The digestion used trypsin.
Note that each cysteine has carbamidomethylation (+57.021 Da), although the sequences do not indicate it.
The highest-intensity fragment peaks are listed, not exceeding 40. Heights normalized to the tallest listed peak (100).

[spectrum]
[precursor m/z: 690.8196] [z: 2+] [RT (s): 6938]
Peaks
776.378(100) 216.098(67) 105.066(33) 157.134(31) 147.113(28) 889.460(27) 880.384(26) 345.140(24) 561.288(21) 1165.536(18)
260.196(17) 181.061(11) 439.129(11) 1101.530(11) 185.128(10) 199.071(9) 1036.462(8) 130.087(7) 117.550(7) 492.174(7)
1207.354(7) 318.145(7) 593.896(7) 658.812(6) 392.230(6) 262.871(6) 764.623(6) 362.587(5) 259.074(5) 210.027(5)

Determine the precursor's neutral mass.
Neutral mass = 2 × (m/z − 1.00728) = 1379.625 Da.

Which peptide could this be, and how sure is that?
SQEM(+15.99)ISQGEDIK
Confidence: near certain
Not ruled out: none found

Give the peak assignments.
y1 147.113 | y2 260.196 | y5 561.288 | y7 776.378 | y8 889.460 | y10 1165.536 | b2 216.098 | b3 345.140 | b4 492.174 | y1-NH3 130.087 | b2-NH3 199.071

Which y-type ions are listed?
y1, y2, y5, y7, y8 and y10.

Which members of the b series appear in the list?
b2, b3 and b4.